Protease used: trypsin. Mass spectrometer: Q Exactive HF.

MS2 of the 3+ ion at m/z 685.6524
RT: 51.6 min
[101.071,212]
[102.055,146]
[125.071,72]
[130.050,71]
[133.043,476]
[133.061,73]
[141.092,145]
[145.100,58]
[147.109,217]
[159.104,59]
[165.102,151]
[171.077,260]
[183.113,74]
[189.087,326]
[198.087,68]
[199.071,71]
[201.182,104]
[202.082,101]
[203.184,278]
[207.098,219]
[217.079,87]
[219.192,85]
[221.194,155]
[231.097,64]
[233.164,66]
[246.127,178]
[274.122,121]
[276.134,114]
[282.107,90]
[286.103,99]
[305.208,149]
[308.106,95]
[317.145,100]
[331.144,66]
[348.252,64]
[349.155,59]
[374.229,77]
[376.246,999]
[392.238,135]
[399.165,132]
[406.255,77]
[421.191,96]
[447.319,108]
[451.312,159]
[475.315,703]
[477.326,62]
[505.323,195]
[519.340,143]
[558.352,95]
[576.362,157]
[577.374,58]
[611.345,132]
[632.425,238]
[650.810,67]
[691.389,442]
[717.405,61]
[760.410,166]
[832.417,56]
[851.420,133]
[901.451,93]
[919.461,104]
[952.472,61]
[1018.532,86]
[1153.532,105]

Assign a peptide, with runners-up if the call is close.
[iTRAQ8plex]-AVTDC[Carbamidomethyl]TSNFC[Carbamidomethyl]LFQST
Match confidence: 0.99

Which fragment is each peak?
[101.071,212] [Imm-Q]
[102.055,146] [y1-18]
[125.071,72] [?]
[130.050,71] [?]
[133.043,476] [Imm-C(cam)]
[133.061,73] [?]
[141.092,145] [?]
[145.100,58] [?]
[147.109,217] [?]
[159.104,59] [?]
[165.102,151] [?]
[171.077,260] [?]
[183.113,74] [?]
[189.087,326] [y2-18]
[198.087,68] [?]
[199.071,71] [?]
[201.182,104] [?]
[202.082,101] [?]
[203.184,278] [?]
[207.098,219] [y2]
[217.079,87] [?]
[219.192,85] [?]
[221.194,155] [?]
[231.097,64] [?]
[233.164,66] [?]
[246.127,178] [?]
[274.122,121] [?]
[276.134,114] [?]
[282.107,90] [?]
[286.103,99] [?]
[305.208,149] [?]
[308.106,95] [?]
[317.145,100] [y3-18]
[331.144,66] [?]
[348.252,64] [a1]
[349.155,59] [?]
[374.229,77] [?]
[376.246,999] [b1]
[392.238,135] [?]
[399.165,132] [?]
[406.255,77] [?]
[421.191,96] [FC[Carbamidomethyl]L internal]
[447.319,108] [a2]
[451.312,159] [?]
[475.315,703] [b2]
[477.326,62] [?]
[505.323,195] [?]
[519.340,143] [?]
[558.352,95] [b3-18]
[576.362,157] [b3]
[577.374,58] [?]
[611.345,132] [?]
[632.425,238] [?]
[650.810,67] [?]
[691.389,442] [b4]
[717.405,61] [?]
[760.410,166] [?]
[832.417,56] [?]
[851.420,133] [b5]
[901.451,93] [?]
[919.461,104] [?]
[952.472,61] [b6]
[1018.532,86] [?]
[1153.532,105] [b8]

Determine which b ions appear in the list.
b1, b2, b3, b4, b5, b6 and b8.